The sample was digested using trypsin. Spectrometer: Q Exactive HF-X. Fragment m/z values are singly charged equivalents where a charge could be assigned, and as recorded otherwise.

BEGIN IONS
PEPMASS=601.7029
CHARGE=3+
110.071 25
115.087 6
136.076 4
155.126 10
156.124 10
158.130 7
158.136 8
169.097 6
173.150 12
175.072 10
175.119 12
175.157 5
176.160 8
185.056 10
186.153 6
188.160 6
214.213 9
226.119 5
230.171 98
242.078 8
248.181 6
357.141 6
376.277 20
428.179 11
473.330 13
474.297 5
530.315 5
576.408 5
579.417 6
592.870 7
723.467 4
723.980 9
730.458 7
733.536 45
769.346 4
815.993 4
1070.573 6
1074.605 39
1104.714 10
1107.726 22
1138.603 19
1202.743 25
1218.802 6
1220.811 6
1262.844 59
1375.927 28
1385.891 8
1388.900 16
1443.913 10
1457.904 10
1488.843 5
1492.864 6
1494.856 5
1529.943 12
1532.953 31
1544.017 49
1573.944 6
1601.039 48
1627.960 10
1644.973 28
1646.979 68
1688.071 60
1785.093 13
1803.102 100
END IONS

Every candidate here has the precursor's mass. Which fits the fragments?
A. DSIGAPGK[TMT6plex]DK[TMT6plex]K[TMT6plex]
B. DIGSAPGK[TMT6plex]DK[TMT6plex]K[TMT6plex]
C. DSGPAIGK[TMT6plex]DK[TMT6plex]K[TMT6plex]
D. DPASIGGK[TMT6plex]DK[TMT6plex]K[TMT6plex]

Candidate C, DSGPAIGK[TMT6plex]DK[TMT6plex]K[TMT6plex].

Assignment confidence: 99%
Explained peaks:
376.277 → y1
733.536 → y2
1262.844 → y5
1375.927 → y6
723.980 → y7++
1544.017 → y8
1601.039 → y9
1688.071 → y10
357.141 → b4
428.179 → b5
1070.573 → b9
185.056 → b2-H2O
242.078 → b3-H2O
175.072 → a2
1803.102 → p
226.119 → int(GPA)
530.315 → int(GK[TMT6plex]D)
230.171 → cleaved tag